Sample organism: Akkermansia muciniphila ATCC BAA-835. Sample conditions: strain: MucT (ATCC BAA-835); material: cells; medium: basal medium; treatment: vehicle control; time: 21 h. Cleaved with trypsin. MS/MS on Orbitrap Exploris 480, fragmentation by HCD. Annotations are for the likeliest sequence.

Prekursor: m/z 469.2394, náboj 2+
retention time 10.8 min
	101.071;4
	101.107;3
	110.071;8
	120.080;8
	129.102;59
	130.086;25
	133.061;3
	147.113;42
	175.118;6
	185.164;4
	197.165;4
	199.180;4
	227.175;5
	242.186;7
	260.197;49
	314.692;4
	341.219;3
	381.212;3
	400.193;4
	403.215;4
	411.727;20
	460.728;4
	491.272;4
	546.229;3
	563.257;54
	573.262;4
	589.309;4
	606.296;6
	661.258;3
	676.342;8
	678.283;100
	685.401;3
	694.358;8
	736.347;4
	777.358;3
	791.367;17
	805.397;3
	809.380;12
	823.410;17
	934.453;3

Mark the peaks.
101.071	imm(Q)
101.107	imm(K)
129.102	y1-H2O
130.086	y1-NH3
147.113	y1
242.186	y2-H2O
260.197	y2
400.193	b3
403.215	y6-NH3^2
411.727	y6^2
460.728	precursor-NH3^2
546.229	b4-NH3
563.257	b4
661.258	b5-NH3
678.283	b5
791.367	b6

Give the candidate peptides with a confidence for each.
1. DQRYDLK	99%

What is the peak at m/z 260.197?
m/z 260.197, ion y2, the last 2 residues (LK), charge 1+.

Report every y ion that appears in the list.
y1, y2 and y6.

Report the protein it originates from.
SsrA-binding protein (smpB, B2ULK9), residues 128 to 134.